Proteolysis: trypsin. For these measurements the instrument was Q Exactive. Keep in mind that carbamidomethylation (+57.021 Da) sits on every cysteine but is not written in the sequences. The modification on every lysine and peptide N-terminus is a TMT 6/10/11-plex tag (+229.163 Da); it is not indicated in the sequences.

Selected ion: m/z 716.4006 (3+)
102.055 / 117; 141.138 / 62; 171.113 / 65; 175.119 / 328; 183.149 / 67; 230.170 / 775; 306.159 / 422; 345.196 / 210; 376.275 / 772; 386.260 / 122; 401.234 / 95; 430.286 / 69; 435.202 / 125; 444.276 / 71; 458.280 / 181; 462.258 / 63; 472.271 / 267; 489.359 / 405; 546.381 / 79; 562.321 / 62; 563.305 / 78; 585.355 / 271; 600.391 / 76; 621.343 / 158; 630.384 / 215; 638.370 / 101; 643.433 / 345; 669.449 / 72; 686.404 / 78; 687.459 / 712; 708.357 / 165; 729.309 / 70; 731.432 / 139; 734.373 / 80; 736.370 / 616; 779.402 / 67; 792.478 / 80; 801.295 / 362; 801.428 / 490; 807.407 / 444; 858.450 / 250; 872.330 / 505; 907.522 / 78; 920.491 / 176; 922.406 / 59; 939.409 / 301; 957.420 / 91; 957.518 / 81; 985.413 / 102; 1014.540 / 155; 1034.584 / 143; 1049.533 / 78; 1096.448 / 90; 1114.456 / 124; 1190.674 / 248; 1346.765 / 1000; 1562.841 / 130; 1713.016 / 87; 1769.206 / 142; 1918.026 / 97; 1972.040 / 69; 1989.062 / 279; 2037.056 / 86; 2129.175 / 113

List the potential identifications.
GNALTN(+0.98)GVGVLKEEMR (confident)

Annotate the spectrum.
175.119: y(1), 306.159: y(2), 435.202: y(3), 1034.584: y(6), 1190.674: y(8), 1346.765: y(10), 1562.841: y(12), 401.234: b(2), 472.271: b(3), 585.355: b(4), 686.404: b(5), 801.428: b(6), 858.450: b(7), 957.518: b(8), 1014.540: b(9), 792.478: b(12)++, 444.276: a(3), 600.391: int. LKE, 102.055: imm(E), 230.170: cleaved tag

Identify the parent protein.
Methylenetetrahydrofolate--tRNA-(uracil-5-)-methyltransferase TrmFO (trmFO, P64234), residues 58 to 73.

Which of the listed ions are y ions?
y1, y2, y3, y6, y8, y10 and y12.